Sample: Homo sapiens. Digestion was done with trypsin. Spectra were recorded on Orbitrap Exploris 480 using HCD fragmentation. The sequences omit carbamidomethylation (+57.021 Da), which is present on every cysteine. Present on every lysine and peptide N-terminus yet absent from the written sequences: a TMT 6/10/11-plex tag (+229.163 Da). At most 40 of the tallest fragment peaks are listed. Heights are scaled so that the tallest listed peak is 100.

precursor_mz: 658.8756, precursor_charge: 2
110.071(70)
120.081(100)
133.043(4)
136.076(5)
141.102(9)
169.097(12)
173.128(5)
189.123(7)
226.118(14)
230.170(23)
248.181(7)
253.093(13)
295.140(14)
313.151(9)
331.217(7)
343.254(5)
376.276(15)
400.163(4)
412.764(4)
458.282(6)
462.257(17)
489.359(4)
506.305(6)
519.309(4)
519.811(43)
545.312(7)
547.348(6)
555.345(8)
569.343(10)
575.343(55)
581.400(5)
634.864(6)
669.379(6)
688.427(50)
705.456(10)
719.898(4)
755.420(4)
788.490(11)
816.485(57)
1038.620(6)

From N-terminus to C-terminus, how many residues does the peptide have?
Residue count: 11.

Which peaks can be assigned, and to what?
189.123: y2 | 331.217: b1 | 462.257: b2 | 575.343: b3 | 688.427: b4 | 816.485: b5 | 547.348: a3 | 788.490: a5 | 226.118: internal PAG | 313.151: internal PAGS | 230.170: tag ion

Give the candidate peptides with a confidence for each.
TMLLQPAGSLG
Probability correct: 99%

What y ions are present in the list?
y2.

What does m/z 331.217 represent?
The peak at m/z 331.217 is assigned to b1, which represents the first residue (T), charge 1+.

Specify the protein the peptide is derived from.
Prostaglandin-H2 D-isomerase (PTGDS, P41222), residues 93 to 103.

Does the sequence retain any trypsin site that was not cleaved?
There are none.